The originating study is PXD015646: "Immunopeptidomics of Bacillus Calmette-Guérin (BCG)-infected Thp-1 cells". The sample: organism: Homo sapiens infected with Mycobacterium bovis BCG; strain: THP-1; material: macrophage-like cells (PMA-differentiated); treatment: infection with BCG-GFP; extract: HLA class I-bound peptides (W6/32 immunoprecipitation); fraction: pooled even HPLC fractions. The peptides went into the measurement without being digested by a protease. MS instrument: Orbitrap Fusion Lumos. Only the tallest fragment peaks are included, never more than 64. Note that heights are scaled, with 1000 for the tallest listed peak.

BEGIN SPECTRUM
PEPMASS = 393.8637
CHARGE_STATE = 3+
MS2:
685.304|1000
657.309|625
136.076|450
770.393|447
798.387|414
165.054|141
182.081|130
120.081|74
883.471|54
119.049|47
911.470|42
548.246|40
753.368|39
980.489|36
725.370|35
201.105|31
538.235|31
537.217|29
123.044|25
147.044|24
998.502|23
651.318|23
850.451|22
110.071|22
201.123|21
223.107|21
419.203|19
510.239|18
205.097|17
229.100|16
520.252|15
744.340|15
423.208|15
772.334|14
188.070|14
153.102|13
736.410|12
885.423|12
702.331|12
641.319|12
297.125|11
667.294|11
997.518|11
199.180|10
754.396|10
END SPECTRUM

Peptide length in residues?
Peptide length = 9 residues.

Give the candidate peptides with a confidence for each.
1. FDREHLLSY (prob. 99%)

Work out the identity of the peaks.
[(182.081, "y1"), (419.203, "b3"), (548.246, "b4"), (685.304, "b5"), (798.387, "b6"), (911.470, "b7"), (998.502, "b8"), (667.294, "b5-H2O"), (980.489, "b8-H2O"), (520.252, "a4"), (657.309, "a5"), (770.393, "a6"), (883.471, "a7"), (201.123, "internal LS"), (423.208, "internal REH"), (538.235, "internal DREH"), (110.071, "imm(H)"), (120.081, "imm(F)"), (136.076, "imm(Y)")]

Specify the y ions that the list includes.
y1.

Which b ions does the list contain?
b3, b4, b5, b6, b7 and b8.

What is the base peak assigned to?
The signal at m/z 685.304 is annotated b5: the first 5 residues (FDREH), charge 1+.